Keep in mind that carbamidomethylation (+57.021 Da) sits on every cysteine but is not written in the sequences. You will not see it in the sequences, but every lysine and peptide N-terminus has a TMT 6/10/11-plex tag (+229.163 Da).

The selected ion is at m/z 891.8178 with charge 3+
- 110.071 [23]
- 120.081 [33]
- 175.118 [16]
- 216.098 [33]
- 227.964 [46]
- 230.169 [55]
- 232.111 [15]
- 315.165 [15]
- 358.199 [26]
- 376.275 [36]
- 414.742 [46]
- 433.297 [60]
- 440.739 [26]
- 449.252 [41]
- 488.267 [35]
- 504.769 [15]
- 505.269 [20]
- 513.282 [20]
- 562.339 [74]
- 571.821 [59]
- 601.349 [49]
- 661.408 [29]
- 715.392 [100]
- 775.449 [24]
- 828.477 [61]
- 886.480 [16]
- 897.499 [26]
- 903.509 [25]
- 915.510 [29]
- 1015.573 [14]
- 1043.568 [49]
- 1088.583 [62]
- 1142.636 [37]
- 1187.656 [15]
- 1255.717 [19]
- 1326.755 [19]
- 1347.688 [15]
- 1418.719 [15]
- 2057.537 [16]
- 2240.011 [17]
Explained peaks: 376.275 = y1 +K; 433.297 = y2 +G; 562.339 = y3 +E; 661.408 = y4 +V; 775.449 = y5 +N; 903.509 = y6 +Q; 1088.583 = y8 +GQ; 1187.656 = y9 +V; 1347.688 = y10 +C; 1418.719 = y11 +A; 488.267 = b3 +GSN; 601.349 = b4 +I; 715.392 = b5 +N; 828.477 = b6 +I; 915.510 = b7 +S; 1043.568 = b8 +Q; 1142.636 = b9 +V; 1255.717 = b10 +I; 1326.755 = b11 +A; 886.480 = y6-NH3; 897.499 = b7-H2O; 1015.573 = a8; 216.098 = internal SQ; 315.165 = internal SNI; 230.169 = whole tag
Ranked matches:
1) GSNINISQVIACVGQQNVEGK (confidence 0.99)
Modifications: only the fixed ones
Molecular formula: C107[13C]8H195N31[15N]2O37S
Calculated monoisotopic mass: 2672.4321 Da
Error: -0.2 ppm
Bonds covered: 17 of 20
Observed mass: 2672.432 Da
Order taken from the database: G1-N3, G14-Q15

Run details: Species: Drosophila melanogaster. Sample details: material: embryos; time: 18-24 h after egg laying; extract: anti-HA immunoprecipitation; mixed conditions: BRWD3-HA IP and Oregon-R control IP, 3 replicates each. For digestion, trypsin was used. Acquired on Orbitrap Fusion with HCD.